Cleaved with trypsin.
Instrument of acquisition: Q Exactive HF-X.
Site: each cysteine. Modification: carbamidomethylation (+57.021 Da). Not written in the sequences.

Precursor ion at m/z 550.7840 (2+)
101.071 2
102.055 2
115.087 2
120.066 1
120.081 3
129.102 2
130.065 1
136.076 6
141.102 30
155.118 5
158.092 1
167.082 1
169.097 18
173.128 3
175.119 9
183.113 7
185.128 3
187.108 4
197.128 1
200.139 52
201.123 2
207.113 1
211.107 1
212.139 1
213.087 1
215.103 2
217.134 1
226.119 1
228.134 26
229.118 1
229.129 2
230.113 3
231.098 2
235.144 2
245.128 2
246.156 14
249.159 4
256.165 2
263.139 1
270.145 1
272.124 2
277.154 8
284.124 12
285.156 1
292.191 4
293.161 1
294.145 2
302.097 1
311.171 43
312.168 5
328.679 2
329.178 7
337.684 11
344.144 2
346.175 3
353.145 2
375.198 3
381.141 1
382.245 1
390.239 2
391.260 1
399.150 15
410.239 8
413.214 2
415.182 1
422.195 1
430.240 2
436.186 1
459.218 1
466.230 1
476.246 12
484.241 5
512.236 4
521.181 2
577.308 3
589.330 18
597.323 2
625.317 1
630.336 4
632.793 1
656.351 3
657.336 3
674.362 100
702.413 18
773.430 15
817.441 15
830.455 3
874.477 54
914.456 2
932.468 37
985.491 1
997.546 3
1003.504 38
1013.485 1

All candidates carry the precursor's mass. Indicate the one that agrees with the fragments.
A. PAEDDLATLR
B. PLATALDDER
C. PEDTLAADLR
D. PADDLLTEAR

The answer is D, PADDLLTEAR. Ion matches (b and y): 4 for A, 2 for B, 3 for C and 14 for D.

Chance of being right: 99%
Peaks accounted for: 175.119: y1; 246.156: y2; 375.198: y3; 476.246: y4; 589.330: y5; 702.413: y6; 817.441: y7; 932.468: y8; 1003.504: y9; 169.097: b2; 284.124: b3; 399.150: b4; 512.236: b5; 625.317: b6; 158.092: y1-NH3; 229.129: y2-NH3; 459.218: y4-NH3; 914.456: y8-H2O; 985.491: y9-H2O; 381.141: b4-H2O; 141.102: a2; 484.241: a5; 597.323: a6; 302.097: internal-ADD; 344.144: internal-DDL; 415.182: internal-ADDL; 102.055: imm E